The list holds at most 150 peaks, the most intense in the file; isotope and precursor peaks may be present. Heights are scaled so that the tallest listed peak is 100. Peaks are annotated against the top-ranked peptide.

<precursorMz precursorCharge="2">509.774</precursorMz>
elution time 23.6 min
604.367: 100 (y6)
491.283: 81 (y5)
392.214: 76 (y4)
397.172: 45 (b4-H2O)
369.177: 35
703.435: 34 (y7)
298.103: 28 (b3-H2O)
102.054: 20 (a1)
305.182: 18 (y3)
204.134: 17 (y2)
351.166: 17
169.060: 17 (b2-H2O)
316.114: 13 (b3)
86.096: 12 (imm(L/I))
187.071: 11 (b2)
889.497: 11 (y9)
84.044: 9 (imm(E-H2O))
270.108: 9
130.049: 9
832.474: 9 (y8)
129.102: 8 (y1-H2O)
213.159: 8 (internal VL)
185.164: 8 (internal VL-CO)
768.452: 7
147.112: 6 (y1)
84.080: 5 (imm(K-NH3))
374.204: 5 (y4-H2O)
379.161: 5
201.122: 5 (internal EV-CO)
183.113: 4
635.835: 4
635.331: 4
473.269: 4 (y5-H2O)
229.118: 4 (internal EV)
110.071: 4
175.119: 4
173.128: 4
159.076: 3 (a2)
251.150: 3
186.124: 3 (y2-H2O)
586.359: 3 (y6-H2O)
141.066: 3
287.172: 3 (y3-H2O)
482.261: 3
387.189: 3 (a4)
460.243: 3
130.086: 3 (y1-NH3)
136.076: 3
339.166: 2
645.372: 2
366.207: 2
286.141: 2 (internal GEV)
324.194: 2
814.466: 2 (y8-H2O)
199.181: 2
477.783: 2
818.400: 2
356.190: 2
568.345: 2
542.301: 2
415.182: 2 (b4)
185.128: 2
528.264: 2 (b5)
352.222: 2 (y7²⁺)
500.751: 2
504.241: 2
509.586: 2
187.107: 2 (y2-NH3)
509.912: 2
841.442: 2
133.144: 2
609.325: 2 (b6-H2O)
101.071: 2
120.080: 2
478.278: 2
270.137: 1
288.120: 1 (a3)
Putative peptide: EGEVLVSTGK
P(correct): 0.99
Theoretical neutral mass: 1017.5342 Da | Intensity explained: 79% | Bonds covered: 9 of 9 | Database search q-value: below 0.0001 | Neutral mass: 1017.533 Da | Order not fixed by the main ion series: none

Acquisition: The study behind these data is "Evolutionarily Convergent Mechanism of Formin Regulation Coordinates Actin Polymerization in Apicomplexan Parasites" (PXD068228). The sample analysed here came from Toxoplasma gondii ME49. Conditions of this sample: strain: ME49; extract: in-gel tryptic digest. The enzyme used for digestion was trypsin. What were the spectra measured on? Orbitrap Eclipse.